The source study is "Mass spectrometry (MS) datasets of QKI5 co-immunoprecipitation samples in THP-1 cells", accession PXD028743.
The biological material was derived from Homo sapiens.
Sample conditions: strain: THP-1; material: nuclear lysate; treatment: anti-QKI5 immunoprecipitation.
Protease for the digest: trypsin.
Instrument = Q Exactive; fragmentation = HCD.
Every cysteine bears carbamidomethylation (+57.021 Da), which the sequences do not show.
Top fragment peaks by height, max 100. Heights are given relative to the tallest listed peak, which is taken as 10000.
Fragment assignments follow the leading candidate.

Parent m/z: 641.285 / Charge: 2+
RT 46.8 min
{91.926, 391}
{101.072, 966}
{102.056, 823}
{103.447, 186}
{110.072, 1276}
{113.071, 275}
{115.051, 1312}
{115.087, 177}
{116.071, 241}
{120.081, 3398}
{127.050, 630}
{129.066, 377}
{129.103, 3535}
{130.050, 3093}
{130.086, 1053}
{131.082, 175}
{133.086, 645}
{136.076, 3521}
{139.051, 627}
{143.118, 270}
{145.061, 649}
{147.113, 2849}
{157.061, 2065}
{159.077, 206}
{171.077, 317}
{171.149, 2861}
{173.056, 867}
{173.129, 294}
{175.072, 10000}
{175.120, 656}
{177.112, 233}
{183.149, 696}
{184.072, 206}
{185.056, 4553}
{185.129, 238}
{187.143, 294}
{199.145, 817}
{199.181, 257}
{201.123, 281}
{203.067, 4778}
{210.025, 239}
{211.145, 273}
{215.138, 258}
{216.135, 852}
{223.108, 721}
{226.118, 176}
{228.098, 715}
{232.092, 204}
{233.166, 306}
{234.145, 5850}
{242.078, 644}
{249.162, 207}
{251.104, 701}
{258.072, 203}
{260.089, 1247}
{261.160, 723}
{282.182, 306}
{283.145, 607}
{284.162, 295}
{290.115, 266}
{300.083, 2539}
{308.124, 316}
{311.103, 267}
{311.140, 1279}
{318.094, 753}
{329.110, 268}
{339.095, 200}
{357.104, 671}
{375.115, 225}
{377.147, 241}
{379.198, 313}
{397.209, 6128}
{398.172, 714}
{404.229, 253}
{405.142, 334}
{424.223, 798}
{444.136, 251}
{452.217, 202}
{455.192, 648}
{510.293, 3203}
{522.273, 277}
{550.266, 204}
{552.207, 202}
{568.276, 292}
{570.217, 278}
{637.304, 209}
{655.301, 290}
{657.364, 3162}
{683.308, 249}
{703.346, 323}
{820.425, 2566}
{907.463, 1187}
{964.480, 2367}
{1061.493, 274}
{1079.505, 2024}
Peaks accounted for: y1+ +K (147.113); y2+ +S (234.145); y3+ +Y (397.209); y4+ +I (510.293); y5+ +F (657.364); y6+ +Y (820.425); y7+ +S (907.463); y8+ +G (964.480); y9+ +D (1079.505); b2+ +DS (203.067); b3+ +D (318.094); b4+ +G (375.115); y1-H2O+ (129.103); y1-NH3+ (130.086); y2-H2O+ (216.135); y3-H2O+ (379.198); y9-H2O+ (1061.493); b2-H2O+ (185.056); b3-H2O+ (300.083); b4-H2O+ (357.104); b5-H2O+ (444.136); a2+ (175.072); int GS-H2O (127.050); int GS (145.061); int DG (173.056); int SY-CO (223.108); int FI-CO (233.166); int SDG-H2O (242.078); int SY (251.104); int SDG (260.089); int FI (261.160); int YF-CO (283.145); int GSY-H2O (290.115); int GSY (308.124); int YF (311.140); int SYF (398.172); int YFI (424.223); int GSYF (455.192); imm(F) (120.081); imm(Y) (136.076)
Top hit: DSDGSYFIYSK
Probability correct: 0.99
Modified residues: none
Molecular formula: C58H80N12O21
Calculated mass: 1280.5561 Da
Matched intensity: 74%
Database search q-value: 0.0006
Neutral mass: 1280.555 Da
Termini: one end was not made by the enzyme